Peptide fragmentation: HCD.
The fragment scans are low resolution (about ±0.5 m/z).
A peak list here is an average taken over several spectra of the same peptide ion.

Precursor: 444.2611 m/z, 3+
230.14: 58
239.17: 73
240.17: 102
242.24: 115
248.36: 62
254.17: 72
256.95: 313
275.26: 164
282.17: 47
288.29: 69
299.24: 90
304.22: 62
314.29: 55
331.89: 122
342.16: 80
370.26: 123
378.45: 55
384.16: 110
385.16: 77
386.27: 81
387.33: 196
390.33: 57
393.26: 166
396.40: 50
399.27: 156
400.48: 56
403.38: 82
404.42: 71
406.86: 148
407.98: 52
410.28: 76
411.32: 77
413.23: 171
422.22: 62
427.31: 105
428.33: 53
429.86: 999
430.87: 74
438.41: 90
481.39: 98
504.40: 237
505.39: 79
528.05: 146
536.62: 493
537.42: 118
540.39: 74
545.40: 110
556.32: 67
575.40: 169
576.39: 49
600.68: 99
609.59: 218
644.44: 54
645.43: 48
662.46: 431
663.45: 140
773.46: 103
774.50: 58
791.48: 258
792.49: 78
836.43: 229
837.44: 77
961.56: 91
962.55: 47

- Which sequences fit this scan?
  LKQGIESATQKK [confident, 99%]

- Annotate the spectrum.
  242.24 -> b2; 275.26 -> y2; 288.29 -> y5^2; 331.89 -> y6^2; 370.26 -> b3; 386.27 -> y3-NH3; 387.33 -> y7-H2O^2; 396.40 -> y7^2; 399.27 -> a4; 403.38 -> y3; 406.86 -> y11^3; 410.28 -> b4-NH3; 427.31 -> b4; 438.41 -> prec-H2O^3; 481.39 -> y9^2; 504.40 -> y4; 505.39 -> y4 M+1; 536.62 -> y10-H2O^2; 540.39 -> b5; 545.40 -> y10^2; 575.40 -> y5; 576.39 -> y5 M+1; 609.59 -> y11^2; 644.44 -> y6-H2O; 662.46 -> y6; 663.45 -> y6 M+1; 773.46 -> y7-H2O; 774.50 -> y7-H2O M+1; 791.48 -> y7; 792.49 -> y7 M+1; 961.56 -> y9; 962.55 -> y9 M+1

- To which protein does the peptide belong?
  Nucleotide-binding protein YajQ (yajQ, P0A8E7), residues 98 to 109.

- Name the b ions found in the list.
  b2, b3, b4 and b5.

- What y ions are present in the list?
  y2, y3, y4, y5, y6, y7, y9, y10 and y11.

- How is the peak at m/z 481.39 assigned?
  At m/z 481.39: y9^2, corresponding to the last 9 residues (GIESATQKK), charge 2+.